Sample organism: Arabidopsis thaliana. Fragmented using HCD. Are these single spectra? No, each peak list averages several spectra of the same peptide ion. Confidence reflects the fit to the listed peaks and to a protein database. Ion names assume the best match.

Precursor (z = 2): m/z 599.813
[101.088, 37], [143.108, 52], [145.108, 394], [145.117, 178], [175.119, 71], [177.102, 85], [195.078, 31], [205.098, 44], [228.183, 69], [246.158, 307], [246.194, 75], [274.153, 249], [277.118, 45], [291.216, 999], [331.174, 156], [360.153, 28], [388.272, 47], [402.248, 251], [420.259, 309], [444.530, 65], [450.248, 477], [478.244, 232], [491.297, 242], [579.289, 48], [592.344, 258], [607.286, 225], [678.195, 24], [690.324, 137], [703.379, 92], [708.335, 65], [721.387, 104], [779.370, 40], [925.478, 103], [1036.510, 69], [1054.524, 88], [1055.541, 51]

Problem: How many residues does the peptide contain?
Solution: 8 residues in total.

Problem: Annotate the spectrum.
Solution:
291.216 y1
450.248 a3
145.108 tag ion
420.259 y2
246.158 a1
592.344 y4
402.248 y2-18
274.153 b1
491.297 y3
478.244 b3
607.286 b4
331.174 b2
690.324 b5-18
721.387 y5
925.478 y7
703.379 y5-18
177.102 GF-28 internal
708.335 b5
579.289 a4
277.118 FE internal
205.098 GF internal
779.370 b6

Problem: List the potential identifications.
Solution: [iTRAQ4plex]-EGFETAEK[iTRAQ4plex] (prob. 99%)